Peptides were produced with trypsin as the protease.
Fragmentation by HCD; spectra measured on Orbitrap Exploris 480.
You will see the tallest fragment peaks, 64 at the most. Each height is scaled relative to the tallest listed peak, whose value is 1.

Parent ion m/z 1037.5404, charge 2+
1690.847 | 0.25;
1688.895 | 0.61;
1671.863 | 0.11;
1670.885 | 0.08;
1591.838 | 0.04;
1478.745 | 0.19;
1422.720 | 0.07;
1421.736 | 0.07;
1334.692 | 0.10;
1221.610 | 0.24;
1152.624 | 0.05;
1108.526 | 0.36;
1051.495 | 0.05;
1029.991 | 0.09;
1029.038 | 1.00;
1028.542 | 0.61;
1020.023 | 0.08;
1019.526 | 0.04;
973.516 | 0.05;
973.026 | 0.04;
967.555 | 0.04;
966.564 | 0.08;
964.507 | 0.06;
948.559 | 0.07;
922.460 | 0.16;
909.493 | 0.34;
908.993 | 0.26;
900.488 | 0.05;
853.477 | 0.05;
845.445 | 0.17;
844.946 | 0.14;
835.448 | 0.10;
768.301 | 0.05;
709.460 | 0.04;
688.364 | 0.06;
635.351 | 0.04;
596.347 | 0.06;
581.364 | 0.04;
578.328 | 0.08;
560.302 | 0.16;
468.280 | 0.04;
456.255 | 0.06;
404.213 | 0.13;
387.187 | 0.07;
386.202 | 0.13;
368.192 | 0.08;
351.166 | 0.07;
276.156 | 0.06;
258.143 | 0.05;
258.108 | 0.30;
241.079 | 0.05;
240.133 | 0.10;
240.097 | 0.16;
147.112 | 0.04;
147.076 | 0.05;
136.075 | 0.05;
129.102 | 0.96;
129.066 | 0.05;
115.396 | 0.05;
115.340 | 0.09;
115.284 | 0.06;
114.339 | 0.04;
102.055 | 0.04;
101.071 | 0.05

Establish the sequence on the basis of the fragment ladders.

Precursor (2+) at m/z 1037.5404: neutral mass 2073.066 Da.

Reading from the C-terminal end, the y series starts at water plus a proton (19.018):
y1 147.112: +128.094 = K
y2 276.156: +129.044 = E
y3 404.213: +128.057 = Q
y 560.302: +156.089 = a gap consistent with R, or G + V
y 688.364: +128.062 = Q
y 922.460: +234.096 = a gap consistent with A + Y, or F + S, or H + P
y 1051.495: +129.035 = E
y 1108.526: +57.031 = G
y 1221.610: +113.084 = L/I
y 1334.692: +113.082 = L/I
y 1421.736: +87.044 = S
y 1478.745: +57.009 = G
y 1591.838: +113.093 = L/I
y 1688.895: +97.057 = P
The whole peptide (MH+) lies 385.18 above the last y ion, matching a gap of unknown composition

Take a proton (1.007) as the start and read the b series from the N-terminus:
b2 258.108: +257.101 = a gap consistent with A + W, or C(+57.02) + P, or E + Q
b3 386.202: +128.094 = K
b5 596.347: +210.145 = a gap consistent with L/I + P
b 853.477: +257.130 = a gap consistent with A + W, or E + K, or R + T
b 966.564: +113.087 = L/I
b 1152.624: +186.060 = a gap consistent with W, or A + D, or E + G
b 1670.885: +518.261 = a gap of unknown composition
Taking water and the last b ion from MH+ leaves 385.18 = a gap of unknown composition

From these steps alone: <257.101>KPLGSLLGE<234.096>Q<156.089>QEK. Any L could be I.

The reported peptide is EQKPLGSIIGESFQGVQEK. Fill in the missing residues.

257.101 = EQ (calculated 257.101)
234.096 = SF (calculated 234.100)
156.089 = GV (calculated 156.090)
Total: 2073.074 Da calculated, 2073.066 Da from the precursor.

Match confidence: very high, 99%
Labelled peaks: 101.071: Q immonium | 102.055: a1 | 129.102: y1-H2O | 147.112: y1 | 240.097: b2-H2O | 241.079: b2-NH3 | 258.108: b2 | 258.143: y2-H2O | 276.156: y2 | 368.192: b3-H2O | 386.202: b3 | 387.187: y3-NH3 | 404.213: y3 | 468.280: PLGSI internal | 560.302: y5 | 578.328: b5-H2O | 581.364: PLGSII internal | 596.347: b5 | 635.351: b6-H2O | 688.364: y6 | 844.946: y16++ | 845.445: y16++ isotope | 853.477: b8 | 900.488: y17-NH3++ | 908.993: y17++ | 909.493: y17++ isotope | 922.460: y8 | 948.559: b9-H2O | 964.507: b18++ | 966.564: b9 | 973.026: y18++ | 1028.542: p-H2O++ | 1029.038: p-NH3++ | 1051.495: y9 | 1108.526: y10 | 1152.624: b11 | 1221.610: y11 | 1334.692: y12 | 1421.736: y13 | 1478.745: y14 | 1591.838: y15 | 1670.885: b16 | 1671.863: y16-NH3 | 1688.895: y16